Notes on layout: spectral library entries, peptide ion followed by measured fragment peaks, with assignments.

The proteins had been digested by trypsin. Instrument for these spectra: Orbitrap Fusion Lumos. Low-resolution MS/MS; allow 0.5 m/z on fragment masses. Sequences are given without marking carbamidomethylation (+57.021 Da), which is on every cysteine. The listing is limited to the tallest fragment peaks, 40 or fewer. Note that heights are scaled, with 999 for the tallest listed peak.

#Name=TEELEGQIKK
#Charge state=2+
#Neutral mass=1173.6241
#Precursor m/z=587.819
'944.5': 555 (y8); '887.3': 131; '816.5': 165 (y7+i); '815.5': 576 (y7); '758.3': 263
'702.3': 486 (y6); '687.3': 336; '573.3': 543 (y5); '528.3': 165; '519.3': 131
'472.9': 152 (y8(2+)); '463.8': 219 (y8-H2O(2+)); '452.4': 173; '428.2': 175; '399.4': 136 (y7-H2O(2+))
'387.2': 317; '381.2': 389; '372.2': 186; '360.2': 546 (b3); '354.2': 244
'316.2': 159; '275.2': 284 (y2); '270.1': 206; '258.1': 146 (y2-NH3); '244.1': 144
'242.2': 230; '231.1': 737 (b2); '230.4': 244; '213.1': 208 (b2-H2O); '203.1': 999 (a2)
'187.2': 199; '185.2': 201; '173.0': 187; '169.1': 190; '159.1': 237
'147.1': 169 (y1); '140.0': 131; '130.0': 140; '129.1': 931 (y1-H2O); '102.1': 235
Match confidence: 0.99

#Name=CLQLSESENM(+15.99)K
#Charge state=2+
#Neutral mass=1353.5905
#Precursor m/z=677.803
'1000.4': 46; '953.5': 117 (y8); '889.3': 226; '879.3': 50; '840.3': 255 (y7)
'776.3': 180; '753.3': 83 (y6); '749.4': 63; '748.5': 43; '689.3': 59
'655.1': 52; '625.2': 65 (y5+i); '624.3': 152 (y5); '607.2': 47 (y5-NH3); '560.1': 75
'473.4': 72; '408.2': 72 (y3); '402.2': 381 (b3); '385.1': 49; '384.1': 66 (b3-H2O)
'371.2': 60; '370.2': 147; '344.2': 119; '342.1': 84; '294.1': 58 (y2)
'291.2': 79; '274.1': 243 (b2); '246.1': 999 (a2); '242.2': 59; '234.2': 81
'229.9': 48; '229.0': 100; '214.2': 68; '201.0': 58; '155.1': 100
'147.0': 55 (y1); '133.1': 129 (a1); '130.1': 65 (y1-NH3); '129.0': 61 (y1-H2O); '101.0': 78
Match confidence: 0.99

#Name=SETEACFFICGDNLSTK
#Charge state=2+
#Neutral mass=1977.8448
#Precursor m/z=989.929
'895.3': 792; '894.4': 786 (y8); '877.3': 351; '859.4': 327; '735.3': 539
'734.2': 840 (y7); '660.0': 302; '572.3': 320; '563.3': 473; '562.2': 830 (y5)
'560.1': 334; '543.3': 532; '501.3': 288; '500.1': 290 (b5-H2O); '498.1': 365
'456.2': 345; '455.2': 686; '449.3': 348; '448.2': 411; '447.1': 682 (b4)
'430.1': 437; '429.1': 567 (b4-H2O); '401.1': 282; '388.3': 293; '381.0': 293
'342.0': 324; '335.1': 664 (y3); '333.0': 510; '318.2': 586 (b3); '308.2': 354
'302.1': 820; '300.2': 999; '290.0': 290 (a3); '248.2': 872 (y2); '232.1': 396
'231.2': 611; '217.1': 896 (b2); '213.0': 946; '189.0': 574 (a2); '130.1': 282 (y1-NH3)
Match confidence: 0.99